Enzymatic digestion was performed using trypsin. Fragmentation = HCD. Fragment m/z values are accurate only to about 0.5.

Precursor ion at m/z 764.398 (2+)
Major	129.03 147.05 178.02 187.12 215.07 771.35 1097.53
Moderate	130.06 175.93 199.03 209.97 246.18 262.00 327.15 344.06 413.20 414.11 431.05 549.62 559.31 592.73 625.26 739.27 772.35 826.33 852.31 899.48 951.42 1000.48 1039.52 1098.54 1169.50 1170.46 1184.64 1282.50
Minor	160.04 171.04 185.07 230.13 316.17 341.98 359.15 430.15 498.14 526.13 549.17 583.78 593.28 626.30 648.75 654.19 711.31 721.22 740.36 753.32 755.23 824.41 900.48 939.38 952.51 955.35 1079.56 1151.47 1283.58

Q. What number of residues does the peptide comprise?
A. It contains 14 residues.

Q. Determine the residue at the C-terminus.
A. Residue: lysine (K).

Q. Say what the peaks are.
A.
  129.03 y1-H2O
  147.05 y1
  187.12 a2
  215.07 b2
  246.18 y2
  316.17 a3
  344.06 b3
  359.15 y3
  413.20 y4-NH3 or b4-H2O
  430.15 y4
  431.05 b4
  559.31 y5
  592.73 y11++
  739.27 b7-H2O
  755.23 precursor-H2O++
  771.35 y7
  772.35 y7 iso1
  899.48 y8
  900.48 y8 iso1
  951.42 b9-H2O
  952.51 b9-H2O iso1
  1000.48 y9
  1079.56 y10-H2O
  1097.53 y10
  1151.47 b11-H2O
  1169.50 b11
  1170.46 b11 iso1
  1184.64 y11
  1282.50 b12
  1283.58 b12 iso1

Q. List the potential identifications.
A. DVESPTKPDEALVK - near certain, 99%

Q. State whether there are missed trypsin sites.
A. No site was missed.

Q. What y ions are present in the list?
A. y1, y2, y3, y4, y5, y7, y8, y9, y10 and y11.

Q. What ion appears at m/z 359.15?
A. m/z 359.15 is assigned as y3, that is, the last 3 residues (LVK), charge 1+.

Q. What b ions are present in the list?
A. b2, b3, b4, b11 and b12.